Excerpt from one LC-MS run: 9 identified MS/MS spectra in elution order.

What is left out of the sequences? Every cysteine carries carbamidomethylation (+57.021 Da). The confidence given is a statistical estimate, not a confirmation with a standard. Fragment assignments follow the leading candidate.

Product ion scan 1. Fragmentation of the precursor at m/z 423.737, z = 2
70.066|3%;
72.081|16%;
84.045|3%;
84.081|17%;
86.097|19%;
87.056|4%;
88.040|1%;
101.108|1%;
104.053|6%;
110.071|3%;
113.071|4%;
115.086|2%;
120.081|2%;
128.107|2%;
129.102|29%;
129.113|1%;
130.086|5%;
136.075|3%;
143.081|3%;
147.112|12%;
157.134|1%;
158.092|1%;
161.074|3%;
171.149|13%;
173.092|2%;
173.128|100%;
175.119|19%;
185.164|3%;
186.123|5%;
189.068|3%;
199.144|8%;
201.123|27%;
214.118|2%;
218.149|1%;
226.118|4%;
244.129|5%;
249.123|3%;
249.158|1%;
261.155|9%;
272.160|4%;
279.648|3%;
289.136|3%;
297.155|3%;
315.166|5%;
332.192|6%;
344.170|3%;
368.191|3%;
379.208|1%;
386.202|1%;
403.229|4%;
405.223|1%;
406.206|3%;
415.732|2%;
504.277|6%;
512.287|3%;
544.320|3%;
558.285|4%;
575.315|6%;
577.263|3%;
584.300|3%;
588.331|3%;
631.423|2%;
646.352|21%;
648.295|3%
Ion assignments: 147.112 -> y1; 261.155 -> y2; 332.192 -> y3; 403.229 -> y4; 504.277 -> y5; 575.315 -> y6; 646.352 -> y7; 201.123 -> b2; 272.160 -> b3; 129.102 -> y1-H2O; 130.086 -> y1-NH3; 244.129 -> y2-NH3; 315.166 -> y3-NH3; 386.202 -> y4-NH3; 558.285 -> y6-NH3; 279.648 -> y6-NH3^2; 173.128 -> a2; 115.086 -> int. AA-CO; 143.081 -> int. AA; 173.092 -> int. AT; 84.081 -> Imm-K-NH3; 86.097 -> Imm-L/I; 87.056 -> Imm-N; 101.108 -> Imm-K
Putative peptide: SIAATAANK
Chance of being right: 0.99

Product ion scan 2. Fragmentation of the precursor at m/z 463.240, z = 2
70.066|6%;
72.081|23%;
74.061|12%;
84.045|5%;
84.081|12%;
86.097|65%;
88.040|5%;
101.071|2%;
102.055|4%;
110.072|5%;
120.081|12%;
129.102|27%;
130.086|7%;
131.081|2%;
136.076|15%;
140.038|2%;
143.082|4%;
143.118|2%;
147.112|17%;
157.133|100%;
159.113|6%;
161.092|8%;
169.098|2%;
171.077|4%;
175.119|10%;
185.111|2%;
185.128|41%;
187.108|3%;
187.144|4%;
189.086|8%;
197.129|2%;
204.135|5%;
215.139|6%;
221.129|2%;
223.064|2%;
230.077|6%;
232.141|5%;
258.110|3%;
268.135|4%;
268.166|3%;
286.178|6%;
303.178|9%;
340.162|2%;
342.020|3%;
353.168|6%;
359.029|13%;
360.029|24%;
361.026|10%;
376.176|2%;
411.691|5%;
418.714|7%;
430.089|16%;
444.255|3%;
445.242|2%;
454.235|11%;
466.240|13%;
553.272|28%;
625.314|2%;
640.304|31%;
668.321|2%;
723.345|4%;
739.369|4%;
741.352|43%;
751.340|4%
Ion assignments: 175.119 -> y1; 232.141 -> y2; 303.178 -> y3; 466.240 -> y4; 553.272 -> y5; 640.304 -> y6; 741.352 -> y7; 185.128 -> b2; 286.178 -> b3; 268.135 -> y5-H2O^2; 723.345 -> y7-H2O; 418.714 -> y8-H2O^2; 268.166 -> b3-H2O; 157.133 -> a2; 454.235 -> precursor-H2O^2; 161.092 -> int. TS-CO; 171.077 -> int. TS-H2O; 187.144 -> int. LT-CO; 189.086 -> int. TS; 197.129 -> int. LT-H2O; 215.139 -> int. LT; 74.061 -> Imm-T; 86.097 -> Imm-L/I; 136.076 -> Imm-Y
Putative peptide: ALTSSYAGR
Chance of being right: 0.99

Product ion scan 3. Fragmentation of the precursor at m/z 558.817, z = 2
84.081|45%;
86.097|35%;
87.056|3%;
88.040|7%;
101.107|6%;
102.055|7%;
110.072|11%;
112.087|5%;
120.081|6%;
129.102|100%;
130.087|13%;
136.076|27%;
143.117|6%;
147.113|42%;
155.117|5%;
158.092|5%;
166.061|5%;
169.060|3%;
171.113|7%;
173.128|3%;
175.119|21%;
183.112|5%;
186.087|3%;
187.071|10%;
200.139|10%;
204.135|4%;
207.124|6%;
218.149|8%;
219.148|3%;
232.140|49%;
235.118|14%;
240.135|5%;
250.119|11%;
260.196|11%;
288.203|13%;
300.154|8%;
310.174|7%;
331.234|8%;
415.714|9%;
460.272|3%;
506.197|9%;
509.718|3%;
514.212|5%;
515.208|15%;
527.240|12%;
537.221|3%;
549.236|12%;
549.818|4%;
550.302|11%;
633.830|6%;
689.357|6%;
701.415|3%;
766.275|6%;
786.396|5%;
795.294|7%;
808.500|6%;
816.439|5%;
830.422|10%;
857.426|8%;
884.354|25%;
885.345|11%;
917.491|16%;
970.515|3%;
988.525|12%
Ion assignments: 147.113 -> y1; 260.196 -> y2; 331.234 -> y3; 460.272 -> y4; 701.415 -> y7; 816.439 -> y8; 917.491 -> y9; 988.525 -> y10; 200.139 -> b2; 786.396 -> b8; 857.426 -> b9; 970.515 -> b10; 129.102 -> y1-H2O; 130.087 -> y1-NH3; 183.112 -> b2-NH3; 101.107 -> a1; 549.818 -> precursor-H2O^2; 550.302 -> precursor-NH3^2; 300.154 -> int. AVE; 84.081 -> Imm-K-NH3; 86.097 -> Imm-L/I; 88.040 -> Imm-D; 102.055 -> Imm-E
Putative peptide: KATDAAVEAIK
Chance of being right: 0.99

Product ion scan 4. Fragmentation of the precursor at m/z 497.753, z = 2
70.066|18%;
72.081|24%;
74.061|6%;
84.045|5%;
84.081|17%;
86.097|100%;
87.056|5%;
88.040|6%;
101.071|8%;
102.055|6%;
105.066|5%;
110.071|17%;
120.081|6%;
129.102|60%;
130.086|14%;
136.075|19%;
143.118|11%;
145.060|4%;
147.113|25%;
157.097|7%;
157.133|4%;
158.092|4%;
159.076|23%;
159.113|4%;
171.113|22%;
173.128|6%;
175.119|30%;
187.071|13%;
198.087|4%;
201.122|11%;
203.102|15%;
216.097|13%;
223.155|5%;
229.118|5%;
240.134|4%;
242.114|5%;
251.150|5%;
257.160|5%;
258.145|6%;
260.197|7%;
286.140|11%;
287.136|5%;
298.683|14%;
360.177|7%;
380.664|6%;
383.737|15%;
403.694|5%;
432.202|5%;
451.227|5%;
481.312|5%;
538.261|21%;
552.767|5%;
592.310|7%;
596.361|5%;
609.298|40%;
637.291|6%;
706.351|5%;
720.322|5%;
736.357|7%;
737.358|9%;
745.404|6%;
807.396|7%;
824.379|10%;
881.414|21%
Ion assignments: 175.119 -> y1; 451.227 -> y3; 538.261 -> y4; 609.298 -> y5; 737.358 -> y6; 881.414 -> y8; 171.113 -> b2; 258.145 -> b3; 158.092 -> y1-NH3; 287.136 -> y2-NH3; 360.177 -> y6-H2O^2; 403.694 -> y7-H2O^2; 432.202 -> y8-H2O^2; 240.134 -> b3-H2O; 143.118 -> a2; 145.060 -> int. GS; 159.076 -> int. AS; 198.087 -> int. SQ-H2O; 216.097 -> int. SQ; 84.045 -> Imm-E-H2O; 86.097 -> Imm-L/I; 101.071 -> Imm-Q; 102.055 -> Imm-E; 120.081 -> Imm-F
Putative peptide: LGSQASFER
Chance of being right: 0.99

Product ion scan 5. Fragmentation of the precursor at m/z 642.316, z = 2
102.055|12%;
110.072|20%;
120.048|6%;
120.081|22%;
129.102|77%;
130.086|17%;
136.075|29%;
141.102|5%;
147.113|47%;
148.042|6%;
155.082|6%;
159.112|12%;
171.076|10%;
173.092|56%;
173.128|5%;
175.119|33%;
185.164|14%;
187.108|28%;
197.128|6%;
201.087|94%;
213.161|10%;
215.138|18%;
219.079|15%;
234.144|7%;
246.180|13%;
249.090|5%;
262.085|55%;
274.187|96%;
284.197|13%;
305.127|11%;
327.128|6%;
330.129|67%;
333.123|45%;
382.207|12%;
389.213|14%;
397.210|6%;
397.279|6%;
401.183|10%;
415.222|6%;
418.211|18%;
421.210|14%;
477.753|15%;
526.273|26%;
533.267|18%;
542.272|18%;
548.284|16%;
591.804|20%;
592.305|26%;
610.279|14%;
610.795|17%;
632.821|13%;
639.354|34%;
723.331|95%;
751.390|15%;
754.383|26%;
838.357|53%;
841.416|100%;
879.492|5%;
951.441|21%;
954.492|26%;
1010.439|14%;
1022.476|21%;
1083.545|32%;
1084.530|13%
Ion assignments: 175.119 -> y1; 274.187 -> y2; 389.213 -> y3; 526.273 -> y4; 639.354 -> y5; 754.383 -> y6; 841.416 -> y7; 421.210 -> y7^2; 954.492 -> y8; 477.753 -> y8^2; 1083.545 -> y9; 542.272 -> y9^2; 201.087 -> b2; 330.129 -> b3; 1010.439 -> b9; 533.267 -> y9-H2O^2; 173.092 -> a2; 102.055 -> Imm-E; 110.072 -> Imm-H
Putative peptide: AEEISDLHDVR
Chance of being right: 0.99

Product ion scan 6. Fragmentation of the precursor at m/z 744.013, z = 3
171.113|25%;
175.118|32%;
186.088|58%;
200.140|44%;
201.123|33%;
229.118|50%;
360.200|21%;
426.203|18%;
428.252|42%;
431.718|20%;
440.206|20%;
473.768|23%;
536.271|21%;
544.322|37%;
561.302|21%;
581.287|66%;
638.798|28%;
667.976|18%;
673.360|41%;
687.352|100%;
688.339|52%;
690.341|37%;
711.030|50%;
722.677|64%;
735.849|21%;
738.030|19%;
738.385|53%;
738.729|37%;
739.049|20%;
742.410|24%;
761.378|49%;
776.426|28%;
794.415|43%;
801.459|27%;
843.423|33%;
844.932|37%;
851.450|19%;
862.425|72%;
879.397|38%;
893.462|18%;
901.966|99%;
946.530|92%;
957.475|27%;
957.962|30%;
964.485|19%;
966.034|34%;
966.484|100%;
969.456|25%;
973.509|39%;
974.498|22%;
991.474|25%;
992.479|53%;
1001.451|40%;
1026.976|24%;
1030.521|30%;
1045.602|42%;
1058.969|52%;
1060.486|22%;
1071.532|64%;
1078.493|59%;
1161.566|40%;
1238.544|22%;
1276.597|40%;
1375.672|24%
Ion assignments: 561.302 -> y4; 690.341 -> y5; 761.378 -> y6; 862.425 -> y7; 431.718 -> y7^2; 991.474 -> y8; 1078.493 -> y9; 1238.544 -> y10; 1001.451 -> y16^2; 1058.969 -> y17^2; 229.118 -> b2; 879.397 -> b7; 440.206 -> b7^2; 992.479 -> b8; 1060.486 -> y9-H2O; 969.456 -> y16-CH4SO^2; 201.123 -> a2; 964.485 -> a8; 722.677 -> precursor-CH4SO^3
Putative peptide: IDAFREM[+15.9949]ICSETAEEREK
Chance of being right: 0.90

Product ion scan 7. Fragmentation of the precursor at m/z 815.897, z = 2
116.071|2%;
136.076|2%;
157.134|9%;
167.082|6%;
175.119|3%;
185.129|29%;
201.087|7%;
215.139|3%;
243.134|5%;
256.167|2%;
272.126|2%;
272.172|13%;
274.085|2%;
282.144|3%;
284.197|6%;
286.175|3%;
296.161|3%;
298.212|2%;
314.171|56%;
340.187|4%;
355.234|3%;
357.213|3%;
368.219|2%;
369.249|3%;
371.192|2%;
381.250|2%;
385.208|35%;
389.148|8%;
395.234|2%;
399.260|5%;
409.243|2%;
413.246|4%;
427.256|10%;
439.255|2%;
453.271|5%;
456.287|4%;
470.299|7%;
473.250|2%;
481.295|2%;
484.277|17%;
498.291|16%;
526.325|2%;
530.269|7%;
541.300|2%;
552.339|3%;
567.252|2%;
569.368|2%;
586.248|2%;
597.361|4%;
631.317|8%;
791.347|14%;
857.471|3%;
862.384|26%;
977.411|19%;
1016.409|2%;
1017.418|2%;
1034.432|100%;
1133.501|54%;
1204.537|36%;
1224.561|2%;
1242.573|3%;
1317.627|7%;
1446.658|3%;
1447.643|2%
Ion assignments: 175.119 -> y1; 272.172 -> y2; 473.250 -> y4; 530.269 -> y5; 631.317 -> y6; 791.347 -> y7; 862.384 -> y8; 977.411 -> y9; 1034.432 -> y10; 1133.501 -> y11; 567.252 -> y11^2; 1204.537 -> y12; 1317.627 -> y13; 1446.658 -> y14; 185.129 -> b2; 314.171 -> b3; 427.256 -> b4; 498.291 -> b5; 597.361 -> b6; 296.161 -> b3-H2O; 409.243 -> b4-H2O; 157.134 -> a2; 286.175 -> a3; 399.260 -> a4; 470.299 -> a5; 569.368 -> a6; 201.087 -> int. AE; 215.139 -> int. EL-CO; 243.134 -> int. EL; 272.126 -> int. VGD; 284.197 -> int. LAV; 385.208 -> int. AELA
Putative peptide: IAELAVGDACTGSNPR
Chance of being right: 0.99

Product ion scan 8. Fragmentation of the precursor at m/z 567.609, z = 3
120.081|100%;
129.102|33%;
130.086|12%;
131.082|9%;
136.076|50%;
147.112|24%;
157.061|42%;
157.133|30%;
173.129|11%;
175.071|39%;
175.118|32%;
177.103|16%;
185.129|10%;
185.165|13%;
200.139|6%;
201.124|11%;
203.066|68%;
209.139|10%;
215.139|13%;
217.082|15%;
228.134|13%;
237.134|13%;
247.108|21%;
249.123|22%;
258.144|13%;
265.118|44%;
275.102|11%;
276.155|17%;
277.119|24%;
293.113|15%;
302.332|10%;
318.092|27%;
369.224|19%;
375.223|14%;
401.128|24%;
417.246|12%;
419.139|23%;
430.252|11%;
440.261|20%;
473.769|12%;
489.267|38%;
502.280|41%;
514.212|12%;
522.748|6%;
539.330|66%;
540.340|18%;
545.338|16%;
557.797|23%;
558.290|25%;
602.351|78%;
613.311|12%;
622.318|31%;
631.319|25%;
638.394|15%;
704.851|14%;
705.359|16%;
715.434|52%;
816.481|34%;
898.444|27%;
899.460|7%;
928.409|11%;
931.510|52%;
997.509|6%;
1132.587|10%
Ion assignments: 175.118 -> y1; 417.246 -> y3; 545.338 -> y4; 430.252 -> y7^2; 473.769 -> y8^2; 502.280 -> y9^2; 1132.587 -> y10; 631.319 -> y11^2; 704.851 -> y12^2; 293.113 -> b2; 557.797 -> y10-H2O^2; 558.290 -> y10-NH3^2; 622.318 -> y11-H2O^2; 275.102 -> b2-H2O; 265.118 -> a2; 120.081 -> Imm-F; 136.076 -> Imm-Y; 705.359 -> y12^2 M+1
Putative peptide: EYFEEGSSNIKIER
Chance of being right: 0.99
Apparently also in the isolation window: YFAHTLNNTVVAPPR [z=3] - 369.224 -> y3; 440.261 -> y4; 539.330 -> y5; 638.394 -> y6

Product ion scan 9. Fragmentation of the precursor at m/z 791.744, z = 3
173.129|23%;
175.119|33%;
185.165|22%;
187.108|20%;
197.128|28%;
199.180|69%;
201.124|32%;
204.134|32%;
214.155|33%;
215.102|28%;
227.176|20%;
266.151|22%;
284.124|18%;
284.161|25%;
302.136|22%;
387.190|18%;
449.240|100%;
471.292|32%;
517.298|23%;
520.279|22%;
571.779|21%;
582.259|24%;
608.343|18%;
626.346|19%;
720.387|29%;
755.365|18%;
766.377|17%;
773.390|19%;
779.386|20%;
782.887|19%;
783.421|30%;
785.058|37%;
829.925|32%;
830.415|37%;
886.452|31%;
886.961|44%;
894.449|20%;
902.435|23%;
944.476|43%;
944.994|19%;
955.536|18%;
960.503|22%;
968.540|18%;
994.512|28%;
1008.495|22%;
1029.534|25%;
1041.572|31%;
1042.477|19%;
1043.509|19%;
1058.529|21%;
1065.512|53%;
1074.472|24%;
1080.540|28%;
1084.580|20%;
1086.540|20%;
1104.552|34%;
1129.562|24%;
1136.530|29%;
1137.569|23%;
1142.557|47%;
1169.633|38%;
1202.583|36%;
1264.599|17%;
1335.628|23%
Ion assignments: 204.134 -> y2; 517.298 -> y5; 960.503 -> y9; 1104.552 -> y11; 766.377 -> y15^2; 886.961 -> y17^2; 944.476 -> y18^2; 1029.534 -> y20^2; 1137.569 -> y22^2; 215.102 -> b2; 387.190 -> b4; 955.536 -> b9; 1084.580 -> b10; 1086.540 -> y11-H2O; 187.108 -> a2
Putative peptide: VDTAVDKLLEANGSDEAKALEGK
Chance of being right: 0.99

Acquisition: Proteolytic enzyme: trypsin.